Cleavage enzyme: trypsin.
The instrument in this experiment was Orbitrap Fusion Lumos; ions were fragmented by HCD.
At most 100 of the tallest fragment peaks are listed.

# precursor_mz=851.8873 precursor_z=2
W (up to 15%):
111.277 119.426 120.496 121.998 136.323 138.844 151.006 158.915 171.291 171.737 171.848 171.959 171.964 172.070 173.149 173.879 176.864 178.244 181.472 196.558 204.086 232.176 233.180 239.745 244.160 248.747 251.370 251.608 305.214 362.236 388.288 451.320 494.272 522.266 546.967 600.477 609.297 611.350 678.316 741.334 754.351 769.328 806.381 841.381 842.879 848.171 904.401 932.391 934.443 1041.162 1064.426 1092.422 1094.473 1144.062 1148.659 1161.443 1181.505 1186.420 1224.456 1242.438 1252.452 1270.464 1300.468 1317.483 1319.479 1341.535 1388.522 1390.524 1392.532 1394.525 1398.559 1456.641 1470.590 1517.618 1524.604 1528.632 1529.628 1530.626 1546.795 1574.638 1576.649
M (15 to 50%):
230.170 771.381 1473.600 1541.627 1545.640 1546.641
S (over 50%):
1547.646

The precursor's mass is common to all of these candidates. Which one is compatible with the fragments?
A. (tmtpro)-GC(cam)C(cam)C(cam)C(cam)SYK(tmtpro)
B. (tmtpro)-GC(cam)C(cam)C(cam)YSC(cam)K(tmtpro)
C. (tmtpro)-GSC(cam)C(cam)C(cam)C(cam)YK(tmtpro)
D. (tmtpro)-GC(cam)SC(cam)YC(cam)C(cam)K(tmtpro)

Choose D, (tmtpro)-GC(cam)SC(cam)YC(cam)C(cam)K(tmtpro). The counts of b and y ions that match are 6 for A, 8 for B, 8 for C and 14 for D.

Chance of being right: 0.99
Assigned peaks:
771.381  y3
611.350  y2
305.214  cleaved tag
769.328  b4
1092.422  b6
932.391  b5
934.443  y4
451.320  y1
1252.452  b7
1181.505  y6
362.236  b1
1064.426  a6
522.266  b2
1341.535  y7
1224.456  a7
741.334  a4
1094.473  y5
904.401  a5
842.879  precursor-H2O++
609.297  b3
494.272  a2
754.351  y3-NH3